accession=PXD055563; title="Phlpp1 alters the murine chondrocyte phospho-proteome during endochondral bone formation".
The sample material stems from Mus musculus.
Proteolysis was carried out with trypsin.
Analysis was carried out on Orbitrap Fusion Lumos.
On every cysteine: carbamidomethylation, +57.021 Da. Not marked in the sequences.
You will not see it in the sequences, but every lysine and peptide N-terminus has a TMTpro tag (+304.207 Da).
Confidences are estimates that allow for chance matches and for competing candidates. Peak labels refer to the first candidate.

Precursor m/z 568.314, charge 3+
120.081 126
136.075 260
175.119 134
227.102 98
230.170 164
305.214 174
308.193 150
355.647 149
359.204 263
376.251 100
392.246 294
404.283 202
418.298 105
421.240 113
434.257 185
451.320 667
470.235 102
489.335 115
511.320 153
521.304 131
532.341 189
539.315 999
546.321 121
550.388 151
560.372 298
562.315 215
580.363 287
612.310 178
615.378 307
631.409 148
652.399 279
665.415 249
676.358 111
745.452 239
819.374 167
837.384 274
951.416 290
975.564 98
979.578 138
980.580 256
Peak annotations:
  451.320 y(1)
  550.388 y(2)
  665.415 y(3)
  404.283 b(1)
  532.341 b(2)
  615.378 b(3)-H3PO4
  562.315 p-H2O(3+)
  305.214 tag ion
Peptide call: VQT[Phospho]PEVDVK, near certain
PTMs: phosphorylation on T3 | Elemental formula: C60[13C]14H126N13[15N]4O25P | Calculated mass: 1701.9199 Da | Matched intensity: 25% | Protein match: AHNAK nucleoprotein (Ahnak, E9Q616) | Position in protein: 3092-3100 | Protein's organism: Mus musculus | Precursor neutral mass: 1701.920 Da